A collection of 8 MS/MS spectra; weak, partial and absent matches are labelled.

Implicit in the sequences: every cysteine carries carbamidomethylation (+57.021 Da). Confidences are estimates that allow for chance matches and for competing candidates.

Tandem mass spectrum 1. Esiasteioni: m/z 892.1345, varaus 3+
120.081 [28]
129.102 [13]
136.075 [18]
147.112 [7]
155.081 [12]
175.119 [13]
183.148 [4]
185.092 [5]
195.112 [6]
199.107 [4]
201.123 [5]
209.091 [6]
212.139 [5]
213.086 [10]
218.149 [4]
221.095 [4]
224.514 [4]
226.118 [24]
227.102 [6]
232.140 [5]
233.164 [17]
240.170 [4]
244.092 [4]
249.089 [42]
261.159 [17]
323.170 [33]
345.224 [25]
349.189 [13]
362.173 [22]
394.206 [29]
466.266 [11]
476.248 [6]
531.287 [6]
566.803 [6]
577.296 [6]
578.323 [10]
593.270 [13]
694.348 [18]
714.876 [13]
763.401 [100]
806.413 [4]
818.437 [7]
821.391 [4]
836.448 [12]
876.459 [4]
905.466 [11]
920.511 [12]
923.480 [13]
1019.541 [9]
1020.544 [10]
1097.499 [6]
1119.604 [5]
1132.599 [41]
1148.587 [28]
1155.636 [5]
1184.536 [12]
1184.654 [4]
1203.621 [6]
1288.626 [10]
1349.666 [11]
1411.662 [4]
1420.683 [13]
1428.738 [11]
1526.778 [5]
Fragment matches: 175.119 y(1), 345.224 y(3), 531.287 y(5), 694.348 y(6), 920.511 y(8), 1132.599 y(10), 566.803 y(10)^2, 1203.621 y(11), 1428.738 y(13), 714.876 y(13)^2, 763.401 y(14)^2, 227.102 b(2), 836.448 b(8), 923.480 b(9), 1020.544 b(10), 1148.587 b(12), 209.091 b(2)-18, 476.248 b(5)-18, 577.296 b(6)-18, 818.437 b(8)-18, 905.466 b(9)-18, 199.107 a(2), 155.081 PG internal, 185.092 SP internal, 195.112 PP internal, 201.123 LS internal, 213.086 PD internal, 226.118 PQ internal, 244.092 ADG internal, 323.170 PPQ internal, 394.206 APPQ internal, 466.266 PPGLT internal, 136.075 immonium Y
Peptide candidates:
  EPPGLTQLSPGAPPQAPDLLYADGLR at M+1, probability 90%
Explained intensity: 62%
Protein: Prolyl 3-hydroxylase 3 (P3H3, Q8IVL6)
Residues: 21-46
Neutral mass: 2673.382 Da (M+1 peak)

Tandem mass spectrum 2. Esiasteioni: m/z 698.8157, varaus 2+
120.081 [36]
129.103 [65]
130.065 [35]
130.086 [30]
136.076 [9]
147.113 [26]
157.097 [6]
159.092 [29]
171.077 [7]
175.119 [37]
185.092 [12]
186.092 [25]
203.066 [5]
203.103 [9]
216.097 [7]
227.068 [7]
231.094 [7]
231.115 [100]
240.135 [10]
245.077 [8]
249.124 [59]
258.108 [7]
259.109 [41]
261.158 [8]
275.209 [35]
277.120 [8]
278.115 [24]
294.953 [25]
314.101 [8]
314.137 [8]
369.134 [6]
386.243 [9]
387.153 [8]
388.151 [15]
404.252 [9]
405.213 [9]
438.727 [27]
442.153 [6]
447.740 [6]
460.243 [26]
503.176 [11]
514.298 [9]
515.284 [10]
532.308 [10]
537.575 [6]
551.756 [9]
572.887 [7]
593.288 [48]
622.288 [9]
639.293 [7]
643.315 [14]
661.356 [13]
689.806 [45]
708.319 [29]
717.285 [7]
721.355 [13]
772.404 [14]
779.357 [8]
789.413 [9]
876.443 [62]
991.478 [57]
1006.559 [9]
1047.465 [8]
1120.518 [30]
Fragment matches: 147.113 y(1), 275.209 y(2), 404.252 y(3), 532.308 y(4), 661.356 y(5), 789.413 y(6), 876.443 y(7), 438.727 y(7)^2, 991.478 y(8), 1120.518 y(9), 277.120 b(2), 129.103 y(1)-18, 130.086 y(1)-17, 386.243 y(3)-18, 514.298 y(4)-18, 515.284 y(4)-17, 551.756 y(9)-18^2, 259.109 b(2)-18, 388.151 b(3)-18, 503.176 b(4)-18, 249.124 a(2), 689.806 p-18^2, 203.066 DS internal, 216.097 SQ internal, 227.068 ED-18 internal, 245.077 ED internal, 258.108 QE internal, 387.153 EQE internal, 120.081 immonium F
Peptide candidates:
  EFEDSQEQEKK, probability 99%
Error: +1.0 ppm
Explained intensity: 53%
Protein: C-Jun-amino-terminal kinase-interacting protein 4 (SPAG9, O60271)
Residues: 105-115
Neutral mass: 1395.617 Da

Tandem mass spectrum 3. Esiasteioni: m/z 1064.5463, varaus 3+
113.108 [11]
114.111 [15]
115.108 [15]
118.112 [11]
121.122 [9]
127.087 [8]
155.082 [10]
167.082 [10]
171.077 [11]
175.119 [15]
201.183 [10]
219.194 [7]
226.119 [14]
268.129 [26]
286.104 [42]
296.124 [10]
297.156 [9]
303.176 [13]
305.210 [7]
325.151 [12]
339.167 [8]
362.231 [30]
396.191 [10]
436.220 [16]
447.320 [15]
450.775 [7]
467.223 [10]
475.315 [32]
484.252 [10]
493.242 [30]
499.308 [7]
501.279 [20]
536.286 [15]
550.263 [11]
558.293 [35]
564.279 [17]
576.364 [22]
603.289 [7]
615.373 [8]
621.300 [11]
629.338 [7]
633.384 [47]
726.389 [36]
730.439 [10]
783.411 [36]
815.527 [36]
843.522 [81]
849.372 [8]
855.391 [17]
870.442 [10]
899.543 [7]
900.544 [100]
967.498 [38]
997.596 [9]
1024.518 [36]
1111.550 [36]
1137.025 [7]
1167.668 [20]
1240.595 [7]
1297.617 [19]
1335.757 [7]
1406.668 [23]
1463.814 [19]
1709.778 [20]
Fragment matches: 175.119 y(1), 303.176 y(3), 501.279 y(5), 629.338 y(7), 726.389 y(8), 783.411 y(9), 870.442 y(10), 967.498 y(11), 484.252 y(11)^2, 1024.518 y(12), 1111.550 y(13), 1240.595 y(14), 1297.617 y(15), 226.119 GPA internal, 297.156 PAGA internal, 339.167 PSGP internal, 467.223 PSGPAG internal
Peptide candidates:
  [Acetyl]-GVRGLTGPIGPPGPAGAPGDKGESGPSGPAGPTGAR, probability 80%
  GVRGLTGPIGPPGPAGAPGDK[Acetyl]GESGPSGPAGPTGAR, probability 10%
Protein: Collagen alpha-1(I) chain (COL1A1, P02452)
Residues: 761-796
Neutral mass: 3190.617 Da

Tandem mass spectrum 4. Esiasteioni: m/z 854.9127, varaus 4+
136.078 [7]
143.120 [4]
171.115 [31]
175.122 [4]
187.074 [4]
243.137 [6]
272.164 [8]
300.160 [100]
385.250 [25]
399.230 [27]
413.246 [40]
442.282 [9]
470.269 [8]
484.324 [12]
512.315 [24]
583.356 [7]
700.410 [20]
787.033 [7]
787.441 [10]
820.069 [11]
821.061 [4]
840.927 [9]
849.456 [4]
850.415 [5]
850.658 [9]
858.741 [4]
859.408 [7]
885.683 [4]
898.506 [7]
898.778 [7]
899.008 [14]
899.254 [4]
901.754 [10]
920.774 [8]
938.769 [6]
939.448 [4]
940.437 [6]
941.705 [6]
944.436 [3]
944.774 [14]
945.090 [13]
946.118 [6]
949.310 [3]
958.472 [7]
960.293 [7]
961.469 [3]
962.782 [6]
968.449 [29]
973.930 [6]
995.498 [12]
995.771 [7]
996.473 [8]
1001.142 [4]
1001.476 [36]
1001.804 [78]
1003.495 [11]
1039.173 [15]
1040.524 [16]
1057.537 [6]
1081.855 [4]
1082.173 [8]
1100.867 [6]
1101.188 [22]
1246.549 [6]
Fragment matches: 820.069 y(20)^3, 1001.804 y(25)^3, 171.115 b(2), 300.160 b(3), 413.246 b(4), 512.315 b(5), 583.356 b(6), 958.472 b(9), 1057.537 b(10), 470.269 y(4)-17, 940.437 b(9)-18, 1040.524 b(18)-18^2, 143.120 a(2), 272.164 a(3), 385.250 a(4), 484.324 a(5), 850.415 p-17^4, 187.074 GE internal, 243.137 EI internal, 399.230 GEIV internal
Peptide candidates:
  IGEIVAEMDVPLHCRTEFSTQEEEQLRAQ at M+1, probability 45%
  IGEIVAEMDVPLHCRTEFSTQEEEQLRAQ[Deamidated], probability 25%
  IGEIVAEMDVPLHCRTEFSTQEEEQ[Deamidated]LRAQ, probability 15%
  anything else, probability 15%
Protein: Phytanoyl-CoA dioxygenase domain-containing protein 1 (PHYHD1, Q5SRE7)
Residues: 36-64
Neutral mass: 3415.622 Da (M+1 peak)

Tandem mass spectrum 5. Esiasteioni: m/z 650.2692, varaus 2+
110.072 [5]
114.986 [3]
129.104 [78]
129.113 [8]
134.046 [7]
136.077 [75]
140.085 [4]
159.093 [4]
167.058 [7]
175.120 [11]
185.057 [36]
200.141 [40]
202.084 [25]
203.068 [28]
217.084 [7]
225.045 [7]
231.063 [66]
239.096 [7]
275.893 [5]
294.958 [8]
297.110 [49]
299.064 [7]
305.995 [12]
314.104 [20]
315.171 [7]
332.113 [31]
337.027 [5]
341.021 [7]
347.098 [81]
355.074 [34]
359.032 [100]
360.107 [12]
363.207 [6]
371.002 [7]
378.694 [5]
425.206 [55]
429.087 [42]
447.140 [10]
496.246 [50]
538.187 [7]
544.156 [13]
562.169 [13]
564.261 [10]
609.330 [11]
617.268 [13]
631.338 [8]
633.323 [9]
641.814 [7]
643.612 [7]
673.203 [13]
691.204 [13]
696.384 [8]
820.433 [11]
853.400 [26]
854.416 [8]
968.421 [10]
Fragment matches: 134.046 y(1), 297.110 y(2), 425.206 y(3), 496.246 y(4), 609.330 y(5), 853.400 y(7), 968.421 y(8), 231.063 b(2), 332.113 b(3), 447.140 b(4), 562.169 b(5), 691.204 b(6), 314.104 b(3)-18, 544.156 b(5)-18, 673.203 b(6)-18, 203.068 a(2), 200.141 AK internal, 217.084 DT internal, 360.107 DDE internal, 363.207 AKY internal, 136.077 immonium Y
Peptide candidates:
  DDTDDEIAKYD, probability 99%
Error: +6.8 ppm
Explained intensity: 48%
Protein: Calnexin (CANX, P27824)
Residues: 91-101
Neutral mass: 1298.524 Da

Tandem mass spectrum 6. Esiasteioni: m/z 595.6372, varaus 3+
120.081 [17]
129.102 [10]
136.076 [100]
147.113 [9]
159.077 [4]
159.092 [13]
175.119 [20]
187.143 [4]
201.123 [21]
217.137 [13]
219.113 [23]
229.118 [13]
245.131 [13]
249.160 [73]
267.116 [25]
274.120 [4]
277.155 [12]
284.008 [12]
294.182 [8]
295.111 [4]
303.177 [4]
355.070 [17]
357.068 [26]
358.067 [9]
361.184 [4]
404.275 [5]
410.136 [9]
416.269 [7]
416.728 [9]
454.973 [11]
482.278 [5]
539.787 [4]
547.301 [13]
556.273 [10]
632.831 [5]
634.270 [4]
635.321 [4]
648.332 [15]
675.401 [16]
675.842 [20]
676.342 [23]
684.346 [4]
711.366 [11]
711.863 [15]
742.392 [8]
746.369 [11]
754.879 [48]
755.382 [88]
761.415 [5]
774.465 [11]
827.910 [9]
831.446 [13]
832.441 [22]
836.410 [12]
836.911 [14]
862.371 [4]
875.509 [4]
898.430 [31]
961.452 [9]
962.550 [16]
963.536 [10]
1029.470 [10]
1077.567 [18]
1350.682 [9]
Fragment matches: 547.301 y(5), 675.401 y(6), 774.465 y(7), 875.509 y(8), 962.550 y(9), 1077.567 y(10), 1350.682 y(12), 675.842 y(12)^2, 711.366 y(13)^2, 754.879 y(14)^2, 836.410 y(15)^2, 277.155 b(2), 746.369 y(14)-17^2, 827.910 y(15)-17^2, 249.160 a(2), 136.076 immonium Y, 159.092 immonium W, 676.342 y(12)^2 13C, 711.863 y(13)^2 13C, 755.382 y(14)^2 13C, 836.911 y(15)^2 13C
Peptide candidates:
  LYSASWDSTVKVWSGV, probability 90%
Error: +6.5 ppm
Explained intensity: 54%
Protein: Protein FAN (NSMAF, Q92636)
Residues: 727-742
Neutral mass: 1783.890 Da

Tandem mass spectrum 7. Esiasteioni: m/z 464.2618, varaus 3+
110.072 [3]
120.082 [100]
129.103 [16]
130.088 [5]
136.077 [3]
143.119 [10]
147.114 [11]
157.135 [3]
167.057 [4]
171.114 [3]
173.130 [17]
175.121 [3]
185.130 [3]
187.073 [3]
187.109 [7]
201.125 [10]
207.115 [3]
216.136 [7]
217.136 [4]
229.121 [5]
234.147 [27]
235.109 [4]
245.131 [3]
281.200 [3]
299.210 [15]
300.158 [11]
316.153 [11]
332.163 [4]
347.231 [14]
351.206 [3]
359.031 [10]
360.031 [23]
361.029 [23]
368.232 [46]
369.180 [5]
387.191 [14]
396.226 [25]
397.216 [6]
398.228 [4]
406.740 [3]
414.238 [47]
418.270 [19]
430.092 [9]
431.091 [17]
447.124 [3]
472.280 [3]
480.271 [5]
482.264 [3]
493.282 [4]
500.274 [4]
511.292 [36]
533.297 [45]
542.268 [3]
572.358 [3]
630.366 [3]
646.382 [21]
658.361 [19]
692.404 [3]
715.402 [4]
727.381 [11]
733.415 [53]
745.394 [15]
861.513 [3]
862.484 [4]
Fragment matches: 147.114 y(1), 234.147 y(2), 347.231 y(3), 418.270 y(4), 533.297 y(5), 646.382 y(6), 733.415 y(7), 299.210 b(3), 414.238 b(4), 511.292 b(5), 658.361 b(6), 745.394 b(7), 129.103 y(1)-18, 130.088 y(1)-17, 216.136 y(2)-18, 201.125 y(4)-17^2, 715.402 y(7)-18, 480.271 y(9)-18^2, 281.200 b(3)-18, 396.226 b(4)-18, 493.282 b(5)-18, 727.381 b(7)-18, 630.366 a(6), 143.119 GI-28 internal, 157.135 AL-28 internal, 171.114 GI internal, 185.130 AL internal, 187.073 DA internal, 207.115 FS-28 internal, 217.136 PF-28 internal, 229.121 ID internal, 235.109 FS internal, 245.131 PF internal, 300.158 LDA internal, 316.153 SLD internal, 332.163 PFS internal, 387.191 SLDA internal, 120.082 immonium F
Peptide candidates:
  KGIDPFSLDALSK, probability 99%
Error: +9.5 ppm
Explained intensity: 74%
Protein: T-complex protein 1 subunit zeta (CCT6A, P40227)
Residues: 295-307
Neutral mass: 1389.764 Da

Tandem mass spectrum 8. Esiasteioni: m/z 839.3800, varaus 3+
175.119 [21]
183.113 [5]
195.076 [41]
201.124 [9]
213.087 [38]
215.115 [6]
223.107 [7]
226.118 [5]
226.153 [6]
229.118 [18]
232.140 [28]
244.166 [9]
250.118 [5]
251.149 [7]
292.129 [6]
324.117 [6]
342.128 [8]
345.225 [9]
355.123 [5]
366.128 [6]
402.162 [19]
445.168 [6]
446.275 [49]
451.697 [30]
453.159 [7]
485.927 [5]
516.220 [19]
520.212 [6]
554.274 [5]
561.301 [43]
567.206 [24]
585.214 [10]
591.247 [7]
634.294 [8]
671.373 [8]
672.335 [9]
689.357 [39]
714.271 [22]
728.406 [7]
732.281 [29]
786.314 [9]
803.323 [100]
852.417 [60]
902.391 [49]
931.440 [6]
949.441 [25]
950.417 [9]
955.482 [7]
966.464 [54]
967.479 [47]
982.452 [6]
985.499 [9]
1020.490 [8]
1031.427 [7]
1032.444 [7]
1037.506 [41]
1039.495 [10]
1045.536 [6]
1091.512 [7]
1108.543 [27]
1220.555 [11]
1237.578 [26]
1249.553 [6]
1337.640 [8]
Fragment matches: 175.119 y(1), 232.140 y(2), 345.225 y(3), 446.275 y(4), 561.301 y(5), 689.357 y(6), 852.417 y(7), 966.464 y(8), 1037.506 y(9), 1108.543 y(10), 1237.578 y(11), 215.115 y(2)-17, 672.335 y(6)-17, 949.441 y(8)-17, 1091.512 y(10)-17, 1220.555 y(11)-17, 201.124 VE-28 internal, 229.118 VE internal, 292.129 YQ internal
Peptide candidates:
  [Acetyl]-MREMEENFAVEAANYQDTIGR, probability 99%
Error: +2.9 ppm
Explained intensity: 43%
Protein: Vimentin (VIM, P08670)
Residues: 344-364
Neutral mass: 2515.118 Da

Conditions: Taxon: Homo sapiens. The method of fragmentation was HCD.